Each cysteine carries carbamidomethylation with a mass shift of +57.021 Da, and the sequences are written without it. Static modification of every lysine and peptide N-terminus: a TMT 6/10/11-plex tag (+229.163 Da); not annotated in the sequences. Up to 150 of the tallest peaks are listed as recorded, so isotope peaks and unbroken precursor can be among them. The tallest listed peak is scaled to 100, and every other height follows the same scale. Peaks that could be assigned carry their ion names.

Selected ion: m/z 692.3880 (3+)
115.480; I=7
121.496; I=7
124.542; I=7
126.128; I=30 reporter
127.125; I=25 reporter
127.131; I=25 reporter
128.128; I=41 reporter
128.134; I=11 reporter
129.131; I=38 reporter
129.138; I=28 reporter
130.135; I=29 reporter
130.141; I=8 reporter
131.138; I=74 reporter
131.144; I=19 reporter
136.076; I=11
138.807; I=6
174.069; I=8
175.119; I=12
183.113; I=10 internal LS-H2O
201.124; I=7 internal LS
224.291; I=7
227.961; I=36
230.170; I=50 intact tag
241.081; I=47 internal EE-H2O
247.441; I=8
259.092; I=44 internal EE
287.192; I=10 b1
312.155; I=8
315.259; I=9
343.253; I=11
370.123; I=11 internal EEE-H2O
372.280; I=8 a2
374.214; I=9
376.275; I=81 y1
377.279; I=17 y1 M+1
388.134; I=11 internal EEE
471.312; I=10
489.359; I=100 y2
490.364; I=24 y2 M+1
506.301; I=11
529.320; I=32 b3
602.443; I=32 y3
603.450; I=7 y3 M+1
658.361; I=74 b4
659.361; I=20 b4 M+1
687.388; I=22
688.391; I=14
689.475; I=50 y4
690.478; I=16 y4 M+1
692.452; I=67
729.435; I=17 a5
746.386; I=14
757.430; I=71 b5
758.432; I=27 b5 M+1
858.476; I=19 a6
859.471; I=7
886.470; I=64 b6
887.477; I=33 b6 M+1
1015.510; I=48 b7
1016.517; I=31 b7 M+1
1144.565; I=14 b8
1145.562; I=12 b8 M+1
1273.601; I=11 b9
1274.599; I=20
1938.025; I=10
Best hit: GIEEVEEEELSLLK
Certainty: 0.99
Formula: C86[13C]8H157N17[15N]2O32 | Theoretical neutral mass: 2074.1451 Da | Organism: Drosophila melanogaster

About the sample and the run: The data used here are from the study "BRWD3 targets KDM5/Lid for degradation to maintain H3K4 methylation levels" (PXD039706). Organism of origin: Drosophila melanogaster. Experimental condition: material: embryos; time: 18-24 h after egg laying; extract: anti-HA immunoprecipitation; mixed conditions: BRWD3-HA IP and Oregon-R control IP, 3 replicates each. Proteolysis: trypsin. Acquisition details: instrument Orbitrap Fusion, fragmentation HCD.